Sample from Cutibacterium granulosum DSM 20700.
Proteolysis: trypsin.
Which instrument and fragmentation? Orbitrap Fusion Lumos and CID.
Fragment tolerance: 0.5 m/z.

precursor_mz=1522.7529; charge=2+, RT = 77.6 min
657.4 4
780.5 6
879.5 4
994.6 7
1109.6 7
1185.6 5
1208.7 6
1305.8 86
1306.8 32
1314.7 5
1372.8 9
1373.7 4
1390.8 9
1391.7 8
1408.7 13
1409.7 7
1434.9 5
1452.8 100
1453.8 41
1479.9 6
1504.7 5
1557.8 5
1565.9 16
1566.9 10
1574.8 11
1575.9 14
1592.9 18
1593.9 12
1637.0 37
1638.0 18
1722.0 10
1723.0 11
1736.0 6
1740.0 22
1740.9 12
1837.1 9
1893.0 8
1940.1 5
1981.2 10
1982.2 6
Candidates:
#1 ATLGNMSPEYGSTVAIFPVDDVTLDYLR (fairly high)
Modified residues: none; Molecular formula: C136H210N32O45S; Error: +2.1 ppm; Matched intensity: 91%; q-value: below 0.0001; Protein's organism: Cutibacterium granulosum; Measured neutral mass: 3043.491 Da; Residues whose order the peaks leave open: A1-S7, P8-Y10, G11-S12, P18-V19, T23-R28
Peaks accounted for:
657.4 4 b7-H2O
780.5 6 y6
879.5 4 y7
994.6 7 y8
1109.6 7 y9
1185.6 5 y21^2+
1208.7 6 ?
1305.8 86 y11
1306.8 32 y11 13C
1314.7 5 ?
1372.8 9 ?
1373.7 4 ?
1390.8 9 b14-H2O
1391.7 8 ?
1408.7 13 b14
1409.7 7 b14 13C
1434.9 5 y12-H2O
1452.8 100 y12
1453.8 41 y12 13C
1479.9 6 b15
1504.7 5 ?
1557.8 5 ?
1565.9 16 y13
1566.9 10 y13 13C
1574.8 11 b16-H2O
1575.9 14 b16-NH3
1592.9 18 b16
1593.9 12 b16 13C
1637.0 37 y14
1638.0 18 y14 13C
1722.0 10 b17-H2O
1723.0 11 b17-H2O 13C
1736.0 6 y15
1740.0 22 b17
1740.9 12 b17 13C
1837.1 9 y16
1893.0 8 ?
1940.1 5 ?
1981.2 10 y18
1982.2 6 y18 13C